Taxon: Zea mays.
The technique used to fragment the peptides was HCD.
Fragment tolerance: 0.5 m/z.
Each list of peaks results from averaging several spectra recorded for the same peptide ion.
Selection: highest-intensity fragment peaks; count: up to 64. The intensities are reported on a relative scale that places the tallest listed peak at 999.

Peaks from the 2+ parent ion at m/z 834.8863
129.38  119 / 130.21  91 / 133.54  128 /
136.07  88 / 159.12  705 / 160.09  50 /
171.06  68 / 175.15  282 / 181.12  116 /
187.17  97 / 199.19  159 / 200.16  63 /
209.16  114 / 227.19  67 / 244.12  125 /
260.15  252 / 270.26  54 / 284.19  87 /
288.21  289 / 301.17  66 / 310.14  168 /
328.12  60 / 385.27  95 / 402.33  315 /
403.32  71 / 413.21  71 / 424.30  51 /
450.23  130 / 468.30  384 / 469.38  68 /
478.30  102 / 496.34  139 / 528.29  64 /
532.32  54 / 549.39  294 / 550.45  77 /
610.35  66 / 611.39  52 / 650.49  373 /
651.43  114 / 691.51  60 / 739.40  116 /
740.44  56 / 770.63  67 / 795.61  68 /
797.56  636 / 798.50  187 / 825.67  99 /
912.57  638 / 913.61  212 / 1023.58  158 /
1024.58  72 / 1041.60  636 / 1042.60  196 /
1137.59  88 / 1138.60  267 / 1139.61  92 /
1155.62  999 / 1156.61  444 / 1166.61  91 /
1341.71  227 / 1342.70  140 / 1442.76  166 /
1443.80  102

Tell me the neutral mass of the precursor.
First m/z − 1.00728, then × 2: 1667.758 Da.

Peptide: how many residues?
The peptide is 13 residues long.

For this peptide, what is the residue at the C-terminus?
The residue is arginine (R).

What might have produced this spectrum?
EPTWNEDFTFNIR, firm, 99%

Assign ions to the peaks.
175.15	y1
288.21	y2
402.33	y3
549.39	y4
650.49	y5
797.56	y6
912.57	y7
1041.60	y8
1155.62	y9
1341.71	y10
1442.76	y11
770.63	y12^2
227.19	b2
328.12	b3
270.26	y2-H2O
385.27	y3-NH3
532.32	y4-NH3
1023.58	y8-H2O
1137.59	y9-H2O
1138.60	y9-NH3
209.16	b2-H2O
310.14	b3-H2O
496.34	b4-H2O
610.35	b5-H2O
739.40	b6-H2O
199.19	a2
159.12	imm W
403.32	y3 13C
550.45	y4 13C
651.43	y5 13C
798.50	y6 13C
913.61	y7 13C
1042.60	y8 13C
1139.61	y9-NH3 13C
1156.61	y9 13C
1342.70	y10 13C
1443.80	y11 13C

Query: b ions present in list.
b2 and b3.

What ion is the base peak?
m/z 1155.62 is identified as y9, representing the last 9 residues (NEDFTFNIR), charge 1+.